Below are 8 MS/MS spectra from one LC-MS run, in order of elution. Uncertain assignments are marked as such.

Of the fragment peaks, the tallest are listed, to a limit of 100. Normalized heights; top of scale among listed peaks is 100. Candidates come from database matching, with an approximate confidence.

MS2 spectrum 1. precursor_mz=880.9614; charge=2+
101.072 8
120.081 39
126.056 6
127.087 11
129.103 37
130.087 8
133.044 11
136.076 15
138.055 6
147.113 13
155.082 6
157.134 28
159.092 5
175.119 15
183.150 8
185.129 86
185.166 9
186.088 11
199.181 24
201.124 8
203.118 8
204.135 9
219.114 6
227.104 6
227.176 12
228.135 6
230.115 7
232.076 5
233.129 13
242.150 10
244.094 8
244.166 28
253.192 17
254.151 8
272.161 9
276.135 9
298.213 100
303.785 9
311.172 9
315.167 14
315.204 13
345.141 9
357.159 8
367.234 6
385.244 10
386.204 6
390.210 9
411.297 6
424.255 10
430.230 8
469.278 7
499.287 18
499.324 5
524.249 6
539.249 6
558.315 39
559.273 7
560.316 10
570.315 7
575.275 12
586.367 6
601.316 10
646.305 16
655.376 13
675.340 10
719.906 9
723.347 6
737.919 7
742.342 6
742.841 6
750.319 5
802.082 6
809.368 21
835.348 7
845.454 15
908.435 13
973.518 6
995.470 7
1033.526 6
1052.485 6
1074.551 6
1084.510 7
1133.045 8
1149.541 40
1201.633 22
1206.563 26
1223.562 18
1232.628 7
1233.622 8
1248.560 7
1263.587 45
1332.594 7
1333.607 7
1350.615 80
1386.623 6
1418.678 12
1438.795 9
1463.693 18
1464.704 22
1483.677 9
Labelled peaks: none made
First choice: unidentified
Observed mass: 1759.908 Da

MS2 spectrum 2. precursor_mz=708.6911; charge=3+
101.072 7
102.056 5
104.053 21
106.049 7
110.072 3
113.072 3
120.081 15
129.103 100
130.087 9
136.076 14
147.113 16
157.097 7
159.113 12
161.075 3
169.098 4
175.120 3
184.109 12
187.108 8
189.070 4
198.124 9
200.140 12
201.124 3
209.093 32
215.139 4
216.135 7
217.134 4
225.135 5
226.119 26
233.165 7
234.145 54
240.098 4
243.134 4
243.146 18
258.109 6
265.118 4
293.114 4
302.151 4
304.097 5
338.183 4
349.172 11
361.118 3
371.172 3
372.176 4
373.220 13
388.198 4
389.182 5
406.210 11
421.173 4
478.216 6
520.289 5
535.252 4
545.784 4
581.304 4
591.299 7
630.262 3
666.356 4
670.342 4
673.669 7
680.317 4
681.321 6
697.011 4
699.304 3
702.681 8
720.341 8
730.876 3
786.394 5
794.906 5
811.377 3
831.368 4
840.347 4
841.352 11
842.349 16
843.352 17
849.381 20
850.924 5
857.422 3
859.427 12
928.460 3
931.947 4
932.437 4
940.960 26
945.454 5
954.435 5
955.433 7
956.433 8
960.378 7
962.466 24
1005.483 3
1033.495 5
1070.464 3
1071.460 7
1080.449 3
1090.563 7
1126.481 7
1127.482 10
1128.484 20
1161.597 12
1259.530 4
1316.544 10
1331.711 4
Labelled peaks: Imm-Q (101.072), Imm-E (102.056), b2-H2O++ (113.072), y1-H2O+ (129.103), y1-NH3+ (130.087), Imm-Y (136.076), y1+ (147.113), int(AK) (200.140), int(LE-CO) (215.139), y2-H2O+ (216.135), b2-H2O+ (225.135), b2-NH3+ (226.119), y2+ (234.145), int(EQ-H2O) (240.098), int(LE) (243.134), b2+ (243.146), int(EQ) (258.109), int(YE-CO) (265.118), int(YE) (293.114), y3+ (349.172), int(LEE) (372.176), b3-H2O+ (388.198), b3-NH3+ (389.182), b3+ (406.210), int(YEQ) (421.173), y4+ (478.216), b4+ (535.252), y9++ (545.784), b10++ (581.304), y5+ (591.299), y12++ (666.356), y17+++ (670.342), prec-NH3+++ (702.681), y6+ (720.341), y13++ (730.876), y14-NH3++ (786.394), y14++ (794.906), b7-H2O+ (831.368), b7+ (849.381), y15-NH3++ (850.924), y15++ (859.427), y16-H2O++ (931.947), y16++ (940.960), b16++ (945.454), b8+ (962.466), b9+ (1033.495), y9+ (1090.563), b10+ (1161.597), y12+ (1331.711)
First choice: NKYEQEGIAKLEELEDSK with an M+1 precursor (almost certain, 99%)
Modifications: none; Molecular formula: C91H147N23O35; Calculated mass: 2122.0430 Da; Backbone bonds with an ion: 16 of 17; Observed mass: 2123.051 Da (M+1 peak)

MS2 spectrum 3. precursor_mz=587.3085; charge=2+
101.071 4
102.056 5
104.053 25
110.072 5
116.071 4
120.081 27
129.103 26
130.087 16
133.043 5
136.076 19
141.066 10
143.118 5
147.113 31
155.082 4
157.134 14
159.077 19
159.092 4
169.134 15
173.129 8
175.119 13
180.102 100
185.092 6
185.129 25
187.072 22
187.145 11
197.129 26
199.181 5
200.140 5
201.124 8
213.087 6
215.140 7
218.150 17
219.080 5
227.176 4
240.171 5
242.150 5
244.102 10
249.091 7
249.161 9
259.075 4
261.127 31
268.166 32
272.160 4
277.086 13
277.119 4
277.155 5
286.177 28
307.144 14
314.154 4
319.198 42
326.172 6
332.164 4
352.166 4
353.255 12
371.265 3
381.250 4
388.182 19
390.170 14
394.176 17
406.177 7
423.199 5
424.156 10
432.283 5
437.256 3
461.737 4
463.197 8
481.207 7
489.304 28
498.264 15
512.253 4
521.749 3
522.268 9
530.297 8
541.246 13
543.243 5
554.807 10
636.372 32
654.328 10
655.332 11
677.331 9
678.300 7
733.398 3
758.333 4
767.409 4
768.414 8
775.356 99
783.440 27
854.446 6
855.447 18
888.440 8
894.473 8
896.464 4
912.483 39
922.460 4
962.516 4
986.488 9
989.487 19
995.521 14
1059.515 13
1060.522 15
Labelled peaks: Imm-E (102.056), Imm-M (104.053), Imm-F (120.081), y1-H2O+ (129.103), y1-NH3+ (130.087), y1+ (147.113), b2-CH4SO+ (197.129), y2-H2O+ (200.140), y2-NH3+ (201.124), y2+ (218.150), b2+ (261.127), int(ITA-H2O) (268.166), int(GIT) (272.160), int(ITA) (286.177), y3+ (319.198), b3-CH4SO+ (326.172), int(FFG) (352.166), b3+ (390.170), int(M[Oxidation]EF) (424.156), y4+ (432.283), int(EFFG) (481.207), y5+ (489.304), y9-NH3++ (521.749), prec-CH4SO++ (554.807), y6+ (636.372), b6-CH4SO+ (677.331), y7+ (783.440), y8-H2O+ (894.473), y8+ (912.483), y9-CH4SO+ (995.521), y9+ (1059.515), y9+ isotope (1060.522)
First choice: IM[Oxidation]EFFGITAK with an M+1 precursor (almost certain, 99%)
Modifications: oxidation on M2; Molecular formula: C55H85N11O15S; Calculated mass: 1171.5947 Da; Backbone bonds with an ion: 9 of 9; Observed mass: 1172.602 Da (M+1 peak)

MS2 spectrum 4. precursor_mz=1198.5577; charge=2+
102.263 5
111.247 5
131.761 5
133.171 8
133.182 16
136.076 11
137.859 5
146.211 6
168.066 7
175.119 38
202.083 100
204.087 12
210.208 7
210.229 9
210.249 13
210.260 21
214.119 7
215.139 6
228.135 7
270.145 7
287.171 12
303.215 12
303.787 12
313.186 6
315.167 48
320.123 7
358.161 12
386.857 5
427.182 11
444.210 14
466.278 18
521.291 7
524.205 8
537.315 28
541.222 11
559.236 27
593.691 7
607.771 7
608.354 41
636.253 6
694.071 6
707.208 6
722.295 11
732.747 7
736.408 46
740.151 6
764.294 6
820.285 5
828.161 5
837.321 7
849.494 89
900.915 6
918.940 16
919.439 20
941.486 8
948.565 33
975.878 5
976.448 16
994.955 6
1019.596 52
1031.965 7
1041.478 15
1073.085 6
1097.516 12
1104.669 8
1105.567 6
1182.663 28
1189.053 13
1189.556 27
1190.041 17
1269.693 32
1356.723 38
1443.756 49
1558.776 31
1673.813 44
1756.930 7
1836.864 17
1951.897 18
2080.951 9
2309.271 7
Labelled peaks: Imm-Y (136.076), y1+ (175.119), b2+ (202.083), int(NI) (228.135), a3+ (287.171), y2+ (303.215), int(LQA) (313.186), b3+ (315.167), int(IED) (358.161), b4-NH3+ (427.182), b4+ (444.210), y3+ (466.278), y4+ (537.315), b5-H2O+ (541.222), b5+ (559.236), y5+ (608.354), b6+ (722.295), y6+ (736.408), b7+ (837.321), y7+ (849.494), y16++ (918.940), y16++ isotope (919.439), y8+ (948.565), y17++ (976.448), y9+ (1019.596), y18-H2O++ (1031.965), y19++ (1097.516), y10+ (1182.663), prec-H2O++ (1189.053), prec-NH3++ (1189.556), y11+ (1269.693), y12+ (1356.723), y13+ (1443.756), y14+ (1558.776), y15+ (1673.813), y16+ (1836.864), y17+ (1951.897), y18+ (2080.951)
First choice: SNIEDYDDSSSYAVLQAAYKR with an M+1 precursor (almost certain, 99%)
Modifications: none; Molecular formula: C103H155N27O39; Calculated mass: 2394.0975 Da; Backbone bonds with an ion: 19 of 20; Observed mass: 2395.101 Da (M+1 peak)

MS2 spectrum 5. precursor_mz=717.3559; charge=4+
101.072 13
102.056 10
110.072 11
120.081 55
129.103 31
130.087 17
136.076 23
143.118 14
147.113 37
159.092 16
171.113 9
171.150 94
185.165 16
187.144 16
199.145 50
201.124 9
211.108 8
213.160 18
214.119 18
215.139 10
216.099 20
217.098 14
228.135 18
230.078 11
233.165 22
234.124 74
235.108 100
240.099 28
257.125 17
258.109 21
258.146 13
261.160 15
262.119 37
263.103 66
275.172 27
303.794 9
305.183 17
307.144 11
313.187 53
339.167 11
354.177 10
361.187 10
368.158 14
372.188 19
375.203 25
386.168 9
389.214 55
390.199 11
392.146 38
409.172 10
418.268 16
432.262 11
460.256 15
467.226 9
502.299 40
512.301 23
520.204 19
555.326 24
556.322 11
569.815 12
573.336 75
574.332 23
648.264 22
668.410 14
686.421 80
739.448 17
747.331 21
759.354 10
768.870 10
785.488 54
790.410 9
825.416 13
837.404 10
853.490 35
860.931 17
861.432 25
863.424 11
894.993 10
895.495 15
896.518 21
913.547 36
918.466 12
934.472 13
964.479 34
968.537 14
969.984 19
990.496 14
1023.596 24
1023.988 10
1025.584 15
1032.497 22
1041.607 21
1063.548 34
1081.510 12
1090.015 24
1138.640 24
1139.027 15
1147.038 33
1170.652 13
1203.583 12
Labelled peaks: Imm-H (110.072), Imm-F (120.081), y1-H2O+ (129.103), y1-NH3+ (130.087), y1+ (147.113), a2+ (171.150), b2+ (199.145), y2-NH3+ (201.124), int(DGG) (230.078), y3+ (305.183), b3+ (313.187), int(VNF) (361.187), int(NFL) (375.203), y4+ (418.268), a4+ (432.262), b4+ (460.256), int(DIHT) (467.226), y10++ (512.301), y5+ (555.326), y11++ (569.815), b5+ (573.336), y6+ (668.410), y7+ (739.448), y8+ (853.490), y16++ (861.432), y10+ (1023.596), y20-NH3++ (1023.988), y20++ (1032.497), y21-NH3++ (1081.510), y21++ (1090.015), y22++ (1147.038), y23++ (1203.583)
First choice: VVNFLNDGGDIHTC[Carbamidomethyl]NAN[Deamidated]GLNALHLSAK with an M+1 precursor (highly likely, 90%)
Modifications: carbamidomethylation on C14 and deamidation on N17; Molecular formula: C122H193N37O41S; Calculated mass: 2864.3875 Da; Backbone bonds with an ion: 16 of 26; Observed mass: 2865.394 Da (M+1 peak)

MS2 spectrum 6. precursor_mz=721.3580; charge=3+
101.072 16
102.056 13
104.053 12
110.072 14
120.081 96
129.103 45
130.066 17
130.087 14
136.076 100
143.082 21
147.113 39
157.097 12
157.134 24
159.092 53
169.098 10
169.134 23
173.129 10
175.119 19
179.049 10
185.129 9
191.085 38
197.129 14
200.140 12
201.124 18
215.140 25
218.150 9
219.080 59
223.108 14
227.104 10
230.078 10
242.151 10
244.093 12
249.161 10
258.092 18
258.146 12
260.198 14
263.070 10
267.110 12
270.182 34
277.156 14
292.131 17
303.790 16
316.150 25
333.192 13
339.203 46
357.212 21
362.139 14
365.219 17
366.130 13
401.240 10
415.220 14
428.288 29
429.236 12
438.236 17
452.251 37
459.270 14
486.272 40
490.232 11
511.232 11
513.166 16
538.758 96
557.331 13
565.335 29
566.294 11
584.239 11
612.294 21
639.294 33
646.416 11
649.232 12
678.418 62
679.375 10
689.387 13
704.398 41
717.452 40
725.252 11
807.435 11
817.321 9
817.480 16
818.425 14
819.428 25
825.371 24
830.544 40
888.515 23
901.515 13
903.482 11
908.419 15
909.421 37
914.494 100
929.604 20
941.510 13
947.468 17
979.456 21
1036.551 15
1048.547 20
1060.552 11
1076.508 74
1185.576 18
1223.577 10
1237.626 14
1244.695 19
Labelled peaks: Imm-Q (101.072), Imm-E (102.056), Imm-M (104.053), Imm-H (110.072), y1-H2O+ (129.103), y1-NH3+ (130.087), Imm-Y (136.076), y1+ (147.113), Imm-W (159.092), y2-NH3+ (258.146), b2+ (267.110), y3+ (438.236), y7-NH3++ (452.251), b4+ (511.232), y4+ (566.294), b5+ (639.294), y5+ (679.375), y6+ (807.435), b6+ (825.371), y7-NH3+ (903.482), y15++ (947.468)
First choice: HELMQWVNDSLQLQYQK with an M+2 precursor (about even, 60%); else HELMQWVN[Deamidated]DSLQLQYQK with an M+1 precursor (less likely, 30%)
The extra dalton could be deamidation or an isotope peak.
Observed mass: 2161.052 Da (M+2 peak)

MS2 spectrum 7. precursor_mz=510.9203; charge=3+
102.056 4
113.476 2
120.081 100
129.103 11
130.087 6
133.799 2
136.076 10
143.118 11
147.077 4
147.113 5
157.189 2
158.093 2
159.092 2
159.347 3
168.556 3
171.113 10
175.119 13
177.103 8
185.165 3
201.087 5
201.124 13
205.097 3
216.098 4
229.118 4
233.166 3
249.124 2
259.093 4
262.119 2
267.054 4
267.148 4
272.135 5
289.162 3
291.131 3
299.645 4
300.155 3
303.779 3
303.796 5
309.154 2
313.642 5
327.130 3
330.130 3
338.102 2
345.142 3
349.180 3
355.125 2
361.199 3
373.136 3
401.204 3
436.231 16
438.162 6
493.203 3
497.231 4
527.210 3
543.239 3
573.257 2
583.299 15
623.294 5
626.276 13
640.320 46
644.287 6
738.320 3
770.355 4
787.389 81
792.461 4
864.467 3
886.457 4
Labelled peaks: Imm-E (102.056), Imm-F (120.081), a2+ (143.118), y1-NH3+ (158.093), b2+ (171.113), y1+ (175.119), int(FG-CO) (177.103), int(AE) (201.087), int(TV) (201.124), int(FG) (205.097), int(NT) (216.098), int(EE) (259.093), int(FN) (262.119), y2-NH3+ (272.135), y2+ (289.162), b3+ (300.155), int(ENT-H2O) (327.130), int(AEE) (330.130), int(ENT) (345.142), int(EEN-H2O) (355.125), int(EEN) (373.136), y3+ (436.231), b5+ (543.239), y4+ (583.299), y5-NH3+ (623.294), b6-H2O+ (626.276), y5+ (640.320), b6+ (644.287), y6-NH3+ (770.355), y6+ (787.389), y7+ (886.457)
First choice: VAEENTVFGFFNR with an M+1 precursor (almost certain, 99%)
Modifications: none; Molecular formula: C70H100N18O21; Calculated mass: 1528.7310 Da; Backbone bonds with an ion: 10 of 12; Observed mass: 1529.739 Da (M+1 peak)

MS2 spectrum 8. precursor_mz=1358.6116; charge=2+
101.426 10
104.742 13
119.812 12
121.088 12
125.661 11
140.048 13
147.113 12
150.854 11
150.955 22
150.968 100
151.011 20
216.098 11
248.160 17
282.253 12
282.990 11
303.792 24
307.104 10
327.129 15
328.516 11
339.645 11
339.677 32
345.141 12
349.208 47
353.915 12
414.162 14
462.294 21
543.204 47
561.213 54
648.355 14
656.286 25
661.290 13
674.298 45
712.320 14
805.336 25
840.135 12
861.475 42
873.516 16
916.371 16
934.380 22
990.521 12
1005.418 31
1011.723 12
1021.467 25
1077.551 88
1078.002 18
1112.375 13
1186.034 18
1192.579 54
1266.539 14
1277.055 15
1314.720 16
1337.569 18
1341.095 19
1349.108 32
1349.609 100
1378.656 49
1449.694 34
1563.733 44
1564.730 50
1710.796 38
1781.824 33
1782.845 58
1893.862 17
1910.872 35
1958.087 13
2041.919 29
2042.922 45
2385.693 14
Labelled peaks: y1+ (147.113), b3+ (216.098), y2+ (248.160), b4-H2O+ (327.129), b4+ (345.141), y3+ (349.208), b5-H2O+ (414.162), y4+ (462.294), b6-H2O+ (543.204), b6+ (561.213), y6+ (648.355), b7-H2O+ (656.286), b7+ (674.298), b8+ (805.336), y8+ (861.475), b9-H2O+ (916.371), b9+ (934.380), y9+ (990.521), b10+ (1005.418), y18++ (1021.467), y10+ (1077.551), y19++ (1078.002), y21++ (1186.034), y11+ (1192.579), b12+ (1266.539), b13+ (1337.569), prec-H2O++ (1349.108), prec-NH3++ (1349.609), y12+ (1378.656), y13+ (1449.694), y14+ (1563.733), y14+ isotope (1564.730), y15+ (1710.796), y16+ (1781.824), y17-NH3+ (1893.862), y17+ (1910.872), y18+ (2041.919), y18+ isotope (2042.922)
First choice: AGSESEIMEAFNAWDSEGRGEITTK with an M+1 precursor (almost certain, 99%)
Modifications: none; Molecular formula: C114H175N31O44S; Calculated mass: 2714.2130 Da; Backbone bonds with an ion: 19 of 24; Observed mass: 2715.209 Da (M+1 peak)

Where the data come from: Biological source: Actinia fragacea. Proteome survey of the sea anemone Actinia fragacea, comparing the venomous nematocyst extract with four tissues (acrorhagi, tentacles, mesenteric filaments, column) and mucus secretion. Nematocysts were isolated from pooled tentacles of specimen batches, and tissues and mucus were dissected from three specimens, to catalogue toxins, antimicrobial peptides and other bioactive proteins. Conditions of this sample: extract: SDT buffer protein extract, trypsin digest. Protease used: trypsin. The measurements used Q Exactive HF as the mass spectrometer and HCD for fragmentation.